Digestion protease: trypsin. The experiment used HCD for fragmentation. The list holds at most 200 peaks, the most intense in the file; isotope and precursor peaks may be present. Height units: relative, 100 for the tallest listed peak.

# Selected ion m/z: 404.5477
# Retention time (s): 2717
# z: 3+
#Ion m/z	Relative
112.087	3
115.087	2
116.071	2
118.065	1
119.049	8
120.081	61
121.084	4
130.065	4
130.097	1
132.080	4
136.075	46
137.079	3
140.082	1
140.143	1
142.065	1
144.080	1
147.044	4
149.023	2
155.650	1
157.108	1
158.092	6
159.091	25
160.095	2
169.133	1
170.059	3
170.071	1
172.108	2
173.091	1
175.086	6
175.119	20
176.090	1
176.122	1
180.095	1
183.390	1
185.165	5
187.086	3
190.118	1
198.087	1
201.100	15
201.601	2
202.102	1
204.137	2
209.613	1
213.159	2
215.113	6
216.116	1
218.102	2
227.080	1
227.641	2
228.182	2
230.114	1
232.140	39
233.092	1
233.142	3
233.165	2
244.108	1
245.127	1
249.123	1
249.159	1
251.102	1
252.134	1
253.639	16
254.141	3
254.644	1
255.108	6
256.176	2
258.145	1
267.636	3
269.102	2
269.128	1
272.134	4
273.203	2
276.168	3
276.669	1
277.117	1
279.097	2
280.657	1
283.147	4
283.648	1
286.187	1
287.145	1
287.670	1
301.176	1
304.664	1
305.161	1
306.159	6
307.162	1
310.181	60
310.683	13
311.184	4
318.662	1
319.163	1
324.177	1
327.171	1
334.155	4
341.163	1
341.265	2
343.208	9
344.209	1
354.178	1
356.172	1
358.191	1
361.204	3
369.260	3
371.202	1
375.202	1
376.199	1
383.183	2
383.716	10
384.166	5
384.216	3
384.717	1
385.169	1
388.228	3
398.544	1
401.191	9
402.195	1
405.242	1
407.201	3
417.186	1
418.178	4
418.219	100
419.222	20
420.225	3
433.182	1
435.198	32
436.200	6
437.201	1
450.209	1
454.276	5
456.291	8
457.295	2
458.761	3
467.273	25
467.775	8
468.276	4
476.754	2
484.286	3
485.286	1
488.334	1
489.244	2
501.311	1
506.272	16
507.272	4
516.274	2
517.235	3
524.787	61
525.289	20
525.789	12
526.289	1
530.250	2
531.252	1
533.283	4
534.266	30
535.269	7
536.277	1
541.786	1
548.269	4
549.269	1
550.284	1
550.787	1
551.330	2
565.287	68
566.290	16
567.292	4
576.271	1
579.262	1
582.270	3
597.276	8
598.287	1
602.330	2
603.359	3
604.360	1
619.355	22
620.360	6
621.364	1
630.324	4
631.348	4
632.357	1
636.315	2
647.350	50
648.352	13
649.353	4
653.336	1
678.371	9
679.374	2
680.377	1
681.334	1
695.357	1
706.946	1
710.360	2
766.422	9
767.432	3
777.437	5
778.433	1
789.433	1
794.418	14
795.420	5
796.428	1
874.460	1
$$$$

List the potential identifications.
* YDRVLFWGR (99%)

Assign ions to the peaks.
175.119	y1
232.140	y2
418.219	y3
209.613	y3^2+
565.287	y4
283.147	y4^2+
678.371	y5
777.437	y6
467.273	y7^2+
524.787	y8^2+
279.097	b2
435.198	b3
218.102	b3^2+
534.266	b4
267.636	b4^2+
647.350	b5
324.177	b5^2+
794.418	b6
157.108	y1-H2O
158.092	y1-NH3
215.113	y2-NH3
401.191	y3-NH3
201.100	y3-NH3^2+
458.761	y7-NH3^2+
516.274	y8-NH3^2+
417.186	b3-H2O
517.235	b4-NH3
630.324	b5-NH3
251.102	a2
407.201	a3
506.272	a4
619.355	a5
766.422	a6
398.544	precursor-H2O^3+
185.165	internal VL-CO
213.159	internal VL
228.182	internal RV-CO
244.108	internal WG
256.176	internal RV
272.134	internal DR
306.159	internal FW-CO
334.155	internal FW
369.260	internal RVL
371.202	internal DRV
484.286	internal DRVL
112.087	immonium R-NH3
120.081	immonium F
136.075	immonium Y
159.091	immonium W
121.084	immonium F isotope
137.079	immonium Y isotope
160.095	immonium W isotope
176.122	y1 isotope
201.601	y3-NH3^2+ isotope
202.102	y3-NH3^2+ 2nd isotope
216.116	y2-NH3 isotope
233.142	y2 isotope
283.648	y4^2+ isotope
307.162	internal FW-CO isotope
402.195	y3-NH3 isotope
419.222	y3 isotope
420.225	y3 2nd isotope
436.200	b3 isotope
437.201	b3 2nd isotope
467.775	y7^2+ isotope
468.276	y7^2+ 2nd isotope
485.286	internal DRVL isotope
507.272	a4 isotope
525.289	y8^2+ isotope
525.789	y8^2+ 2nd isotope
526.289	y8^2+ 3rd isotope
535.269	b4 isotope
536.277	b4 2nd isotope
566.290	y4 isotope
567.292	y4 2nd isotope
620.360	a5 isotope
621.364	a5 2nd isotope
648.352	b5 isotope
649.353	b5 2nd isotope
679.374	y5 isotope
680.377	y5 2nd isotope
767.432	a6 isotope
795.420	b6 isotope
796.428	b6 2nd isotope

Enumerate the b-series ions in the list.
b2, b3, b4, b5 and b6.

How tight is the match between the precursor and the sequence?
Using the theoretical m/z of 404.5489, one obtains an error of -2.8 ppm.